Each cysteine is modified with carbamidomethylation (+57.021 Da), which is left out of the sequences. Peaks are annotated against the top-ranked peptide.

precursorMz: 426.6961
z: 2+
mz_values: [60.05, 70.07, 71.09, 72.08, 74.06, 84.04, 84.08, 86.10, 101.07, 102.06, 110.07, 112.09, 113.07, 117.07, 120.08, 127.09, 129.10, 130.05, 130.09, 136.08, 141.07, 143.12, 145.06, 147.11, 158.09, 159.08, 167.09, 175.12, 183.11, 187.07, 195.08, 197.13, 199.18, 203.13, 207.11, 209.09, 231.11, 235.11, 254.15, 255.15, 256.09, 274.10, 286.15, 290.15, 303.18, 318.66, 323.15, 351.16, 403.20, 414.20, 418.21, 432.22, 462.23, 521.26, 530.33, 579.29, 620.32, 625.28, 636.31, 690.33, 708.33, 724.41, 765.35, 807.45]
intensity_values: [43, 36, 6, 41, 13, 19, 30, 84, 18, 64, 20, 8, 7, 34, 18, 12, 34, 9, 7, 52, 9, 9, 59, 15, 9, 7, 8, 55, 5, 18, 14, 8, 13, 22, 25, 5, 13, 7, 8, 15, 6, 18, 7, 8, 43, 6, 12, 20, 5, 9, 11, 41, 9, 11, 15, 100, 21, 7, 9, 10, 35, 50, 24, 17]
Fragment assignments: 60.05: a1, 84.04: Imm-E-H2O, 101.07: Imm-Q, 102.06: Imm-E, 112.09: Imm-R-NH3, 117.07: a2, 120.08: Imm-F, 145.06: b2, 158.09: y1-NH3, 175.12: y1, 256.09: b3-H2O, 274.10: b3, 286.15: y2-NH3, 290.15: y4^2, 303.18: y2, 414.20: y3-H2O, 432.22: y3, 579.29: y4, 708.33: y5, 765.35: y6
Candidate peptides:
#1 SGEFEQR [0.99]
Modifications: none
Monoisotopic mass: 851.3773 Da
Precursor error: +0.4 ppm
Bonds covered: 6 of 6
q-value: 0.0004
Order taken from the database: none

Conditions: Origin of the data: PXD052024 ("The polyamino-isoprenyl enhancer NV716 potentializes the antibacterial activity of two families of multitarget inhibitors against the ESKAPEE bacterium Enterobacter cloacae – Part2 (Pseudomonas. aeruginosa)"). Species sampled: Pseudomonas aeruginosa BWHPSA046. Experimental condition: strain: PAO1; material: total cell lysate; extract: streptavidin enrichment of desthiobiotin-clicked proteins. The digest was prepared with trypsin. The mass spectrometer used for acquisition was Q Exactive Plus. Where isotope peaks gave a fragment's charge, it was converted to its singly charged m/z.